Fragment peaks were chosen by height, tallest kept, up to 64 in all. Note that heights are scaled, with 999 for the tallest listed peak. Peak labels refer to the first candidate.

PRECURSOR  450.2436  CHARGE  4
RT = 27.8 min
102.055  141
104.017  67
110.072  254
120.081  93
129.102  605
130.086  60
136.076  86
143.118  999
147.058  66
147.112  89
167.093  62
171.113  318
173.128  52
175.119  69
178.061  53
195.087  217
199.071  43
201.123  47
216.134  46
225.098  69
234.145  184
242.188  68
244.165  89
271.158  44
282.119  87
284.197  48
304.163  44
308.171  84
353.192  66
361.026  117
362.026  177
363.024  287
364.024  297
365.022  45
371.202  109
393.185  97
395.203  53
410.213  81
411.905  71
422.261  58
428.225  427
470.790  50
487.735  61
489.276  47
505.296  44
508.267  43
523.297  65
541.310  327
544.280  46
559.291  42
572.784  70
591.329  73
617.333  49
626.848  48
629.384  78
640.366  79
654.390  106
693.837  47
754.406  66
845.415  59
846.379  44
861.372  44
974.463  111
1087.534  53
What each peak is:
mz,ion
147.112,y1
234.145,y2
371.202,y3
428.225,y4
541.310,y5
271.158,y5(2+)
654.390,y6
693.837,y12(2+)
171.113,b2
284.197,b3
508.267,b9(2+)
572.784,b10(2+)
129.102,y1-H2O
130.086,y1-NH3
216.134,y2-H2O
353.192,y3-H2O
410.213,y4-H2O
523.297,y5-H2O
143.118,a2
167.093,int. GH-CO
195.087,int. GH
225.098,int. HS
242.188,int. LK
282.119,int. GHS
308.171,int. LGH
395.203,int. LGHS
102.055,imm(E)
110.072,imm(H)
Call: GILKKGDEC(+71.04)ELLGHSK - 0.70
Precursor neutral mass: 1796.945 Da

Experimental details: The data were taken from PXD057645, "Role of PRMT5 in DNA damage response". The sample comes from Homo sapiens. The protease here was trypsin. Instrument and fragmentation method: Orbitrap Exploris 240, HCD.